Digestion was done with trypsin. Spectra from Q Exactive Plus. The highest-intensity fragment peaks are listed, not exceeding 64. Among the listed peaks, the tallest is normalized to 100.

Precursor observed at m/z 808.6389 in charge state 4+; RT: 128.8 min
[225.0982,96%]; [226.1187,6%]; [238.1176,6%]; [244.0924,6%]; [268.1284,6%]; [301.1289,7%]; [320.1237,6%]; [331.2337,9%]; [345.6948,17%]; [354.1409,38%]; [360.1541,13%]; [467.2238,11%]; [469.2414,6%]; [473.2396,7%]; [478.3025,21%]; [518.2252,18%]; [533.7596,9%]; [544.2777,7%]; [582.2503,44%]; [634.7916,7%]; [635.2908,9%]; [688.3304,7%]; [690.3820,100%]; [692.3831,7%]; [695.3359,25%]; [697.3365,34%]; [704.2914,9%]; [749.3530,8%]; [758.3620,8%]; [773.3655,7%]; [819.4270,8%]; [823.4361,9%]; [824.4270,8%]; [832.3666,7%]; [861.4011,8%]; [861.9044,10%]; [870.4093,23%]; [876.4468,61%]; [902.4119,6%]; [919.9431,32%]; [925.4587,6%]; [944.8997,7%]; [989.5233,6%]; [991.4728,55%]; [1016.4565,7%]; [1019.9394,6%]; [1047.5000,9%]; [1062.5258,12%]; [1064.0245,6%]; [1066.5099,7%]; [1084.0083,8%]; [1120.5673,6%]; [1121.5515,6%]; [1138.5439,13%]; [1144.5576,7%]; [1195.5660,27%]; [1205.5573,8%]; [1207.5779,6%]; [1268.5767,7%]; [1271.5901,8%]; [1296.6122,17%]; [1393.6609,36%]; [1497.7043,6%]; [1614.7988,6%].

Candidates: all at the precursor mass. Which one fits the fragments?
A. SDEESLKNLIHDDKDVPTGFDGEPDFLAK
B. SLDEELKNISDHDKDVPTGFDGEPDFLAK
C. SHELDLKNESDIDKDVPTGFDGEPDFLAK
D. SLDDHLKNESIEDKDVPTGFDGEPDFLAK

Select C (SHELDLKNESDIDKDVPTGFDGEPDFLAK).

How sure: 99%
Fragment assignments:
331.23 → y3
478.30 → y4
690.38 → y6
345.69 → y6(2+)
819.43 → y7
876.45 → y8
991.47 → y9
1138.54 → y10
1195.57 → y11
1296.61 → y12
1393.66 → y13
697.34 → y13(2+)
225.10 → b2
354.14 → b3
467.22 → b4
582.25 → b5
695.34 → b6
823.44 → b7
469.24 → b8(2+)
1066.51 → b9
533.76 → b9(2+)
1268.58 → b11
634.79 → b11(2+)
870.41 → b15(2+)
919.94 → b16(2+)
1047.50 → b19(2+)
1271.59 → b23(2+)
688.33 → y13-H2O(2+)
861.40 → b15-H2O(2+)
244.09 → internal-NE
320.12 → internal-GFD
360.15 → internal-PDF
473.24 → internal-PDFL
518.23 → internal-PTGFD
544.28 → internal-PDFLA
635.29 → b11(2+) iso1
861.90 → b15-H2O(2+) iso1